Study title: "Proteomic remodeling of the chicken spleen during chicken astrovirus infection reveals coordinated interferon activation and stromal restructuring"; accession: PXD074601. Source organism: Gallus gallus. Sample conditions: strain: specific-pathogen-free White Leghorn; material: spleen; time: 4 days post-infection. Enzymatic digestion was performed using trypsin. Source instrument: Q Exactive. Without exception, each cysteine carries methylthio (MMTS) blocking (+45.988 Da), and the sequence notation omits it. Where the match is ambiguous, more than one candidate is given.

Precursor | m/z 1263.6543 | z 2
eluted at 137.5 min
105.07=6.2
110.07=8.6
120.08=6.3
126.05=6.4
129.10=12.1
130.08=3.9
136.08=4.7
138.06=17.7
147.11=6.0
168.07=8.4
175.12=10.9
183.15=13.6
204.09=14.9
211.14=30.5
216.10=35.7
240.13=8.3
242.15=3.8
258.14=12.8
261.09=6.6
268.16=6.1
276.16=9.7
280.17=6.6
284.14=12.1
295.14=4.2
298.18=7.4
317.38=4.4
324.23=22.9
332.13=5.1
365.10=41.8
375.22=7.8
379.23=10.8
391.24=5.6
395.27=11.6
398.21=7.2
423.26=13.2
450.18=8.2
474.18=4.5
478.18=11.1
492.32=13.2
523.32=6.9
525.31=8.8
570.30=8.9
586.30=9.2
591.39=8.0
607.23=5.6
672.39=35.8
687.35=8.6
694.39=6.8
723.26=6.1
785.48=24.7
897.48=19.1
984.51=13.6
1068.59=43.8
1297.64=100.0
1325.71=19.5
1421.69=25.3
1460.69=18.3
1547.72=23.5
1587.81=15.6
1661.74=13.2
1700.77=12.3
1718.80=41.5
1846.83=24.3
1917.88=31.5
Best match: VSVPLIAQGNSYPSESPLTYTFR, strong, 90%
Elemental formula: C115H176N28O36
Monoisotopic mass: 2525.2802 Da
Intensity explained: 42%
Cleavages seen: 12 of 22
Neutral mass: 2525.294 Da
Order not fixed by the main ion series: V1-I6, P13-E15, P17-L18, Y20-F22
Labelled peaks:
- 120.08: imm(F)
- 136.08: imm(Y)
- 175.12: y1
- 268.16: b3-H2O
- 280.17: int SPL-H2O
- 298.18: int SPL
- 324.23: int PLI
- 395.27: int PLIA
- 523.32: int PLIAQ
- 586.30: y4
- 591.39: b6-H2O
- 687.35: y5
- 897.48: y7
- 984.51: y8
- 1297.64: y11
- 1460.69: y12
- 1547.72: y13
- 1661.74: y14
- 1700.77: y15-H2O
- 1718.80: y15
- 1846.83: y16
- 1917.88: y17